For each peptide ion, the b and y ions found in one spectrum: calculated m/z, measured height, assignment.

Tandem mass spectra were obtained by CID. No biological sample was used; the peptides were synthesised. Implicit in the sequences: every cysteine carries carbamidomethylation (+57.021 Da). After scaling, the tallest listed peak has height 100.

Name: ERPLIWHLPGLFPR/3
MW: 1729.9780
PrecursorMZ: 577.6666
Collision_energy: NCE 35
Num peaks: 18
343.703 13 y6++
400.245 3 y7++
419.240 2 y3
466.759 44 b7++
468.774 2 y8++
523.301 88 b8++
532.324 2 y4
561.814 2 y9++
571.827 3 b9++
589.346 4 y5
609.372 3 b5
686.398 100 y6
723.424 3 y12++
730.414 1 b12++
795.451 6 b6
799.482 9 y7
932.510 5 b7
1045.594 5 b8

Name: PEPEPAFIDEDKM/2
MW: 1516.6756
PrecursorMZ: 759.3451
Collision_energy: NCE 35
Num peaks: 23
227.103 9 b2
278.153 2 y2
393.180 2 y3
453.198 6 b4
522.223 5 y4
533.250 10 y9++
621.288 3 b6
637.250 17 y5
646.297 100 y11++
684.820 3 b12++
710.819 2 y12++
750.334 8 y6
768.356 3 b7
881.440 10 b8
897.402 6 y7
968.439 1 y8
996.467 6 b9
1065.492 49 y9
1125.510 3 b10
1194.535 2 y10
1240.537 6 b11
1291.588 70 y11
1368.632 1 b12

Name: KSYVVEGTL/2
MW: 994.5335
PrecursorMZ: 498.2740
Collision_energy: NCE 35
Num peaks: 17
216.134 3 b2
233.150 9 y2
290.171 18 y3
353.692 3 b6++
379.198 7 b3
382.203 4 b7++
419.214 81 y4
432.727 41 b8++
478.266 61 b4
518.282 43 y5
577.334 100 b5
617.350 12 y6
706.377 50 b6
763.398 15 b7
780.414 8 y7
864.446 74 b8
867.446 1 y8

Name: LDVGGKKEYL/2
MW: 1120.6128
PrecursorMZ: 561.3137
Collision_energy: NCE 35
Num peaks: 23
229.118 8 b2
285.666 1 b6++
295.165 6 y2
328.187 2 b3
369.213 6 y6++
385.208 4 b4
397.724 10 y7++
414.235 2 b8++
424.208 3 y3
442.230 3 b5
447.258 100 y8++
495.766 16 b9++
504.772 46 y9++
552.303 43 y4
570.325 2 b6
680.398 4 y5
698.420 8 b7
737.419 7 y6
794.441 27 y7
827.462 7 b8
893.509 9 y8
990.525 2 b9
1008.536 1 y9

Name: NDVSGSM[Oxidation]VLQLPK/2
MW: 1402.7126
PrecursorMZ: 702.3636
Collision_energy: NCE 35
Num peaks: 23
230.077 10 b2
244.166 36 y2
329.146 42 b3
357.250 51 y3
416.178 11 b4
473.199 2 b5
485.308 39 y4
538.294 5 y10++
560.231 2 b6
587.829 35 y11++
598.392 22 y5
645.342 3 y12++
697.461 2 y6
806.335 12 b8
844.496 9 y7
919.419 25 b9
931.528 13 y8
988.550 41 y9
1047.478 53 b10
1075.582 100 y10
1160.562 63 b11
1174.650 8 y11
1257.614 3 b12

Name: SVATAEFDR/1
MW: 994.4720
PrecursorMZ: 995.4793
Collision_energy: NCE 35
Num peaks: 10
430.230 5 b5
437.214 100 y3
559.272 11 b6
566.257 4 y4
637.294 22 y5
706.341 18 b7
738.342 21 y6
809.379 15 y7
821.368 25 b8
908.447 4 y8

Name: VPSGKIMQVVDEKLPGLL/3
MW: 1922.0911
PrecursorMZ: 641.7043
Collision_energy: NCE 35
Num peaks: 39
197.128 3 b2
245.186 6 y2
284.160 3 b3
302.207 1 y3
341.182 3 b4
357.204 3 b7++
385.245 1 y7++
399.260 43 y4
421.234 18 b8++
442.758 4 y8++
469.277 7 b5
470.768 61 b9++
492.292 18 y9++
512.344 17 y5
520.302 53 b10++
541.826 4 y10++
577.816 31 b11++
582.361 14 b6
605.856 6 y11++
706.384 15 b13++
713.401 17 b7
727.918 4 y13++
762.926 100 b14++
769.482 32 y7
791.965 7 y14++
811.453 21 b15++
820.476 10 y15++
839.963 26 b16++
841.460 25 b8
863.992 99 y16++
884.509 92 y8
896.505 97 b17++
912.519 47 y17++
940.528 25 b9
983.577 35 y9
1039.597 10 b10
1082.646 7 y10
1154.624 3 b11
1283.666 3 b12

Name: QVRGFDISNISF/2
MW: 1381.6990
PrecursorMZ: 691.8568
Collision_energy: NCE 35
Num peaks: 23
228.134 2 b2
253.118 17 y2
366.202 7 y3
384.235 3 b3
408.722 2 b7++
452.238 3 b8++
480.245 3 y4
509.259 43 b9++
565.801 100 b10++
567.277 15 y5
578.293 7 y10++
588.325 10 b5
609.317 87 b11++
627.828 3 y11++
680.361 4 y6
703.352 8 b6
795.388 2 y7
816.436 26 b7
903.468 10 b8
999.478 2 y9
1017.511 21 b9
1130.595 37 b10
1155.579 3 y10

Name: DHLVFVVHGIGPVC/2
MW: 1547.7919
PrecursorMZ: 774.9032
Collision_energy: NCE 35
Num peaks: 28
253.093 20 b2
278.117 2 y2
366.177 47 b3
375.170 15 y3
432.191 54 y4
465.246 30 b4
502.769 2 b9++
545.275 5 y5
559.311 2 b10++
587.822 6 b11++
602.297 15 y6
612.314 19 b5
636.348 8 b12++
685.883 71 b13++
711.382 30 b6
717.390 14 y13++
739.356 34 y7
810.451 25 b7
838.424 33 y8
937.492 29 y9
947.510 16 b8
1004.531 7 b9
1084.561 85 y10
1117.615 100 b10
1174.637 29 b11
1183.629 42 y11
1296.713 22 y12
1370.758 12 b13

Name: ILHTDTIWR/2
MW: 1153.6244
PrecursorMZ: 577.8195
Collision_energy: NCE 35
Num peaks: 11
227.175 1 b2
361.198 3 y2
364.234 10 b3
465.282 100 b4
474.282 1 y3
521.277 11 y8++
690.357 8 y5
791.405 24 y6
794.441 2 b7
928.464 11 y7
980.520 1 b8

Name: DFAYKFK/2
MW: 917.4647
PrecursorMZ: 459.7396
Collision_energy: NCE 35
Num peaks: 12
147.113 3 y1
263.103 41 b2
294.181 8 y2
328.692 8 y5++
334.140 14 b3
402.226 72 y6++
422.276 10 y3
497.203 3 b4
585.340 43 y4
625.298 2 b5
656.377 100 y5
772.366 6 b6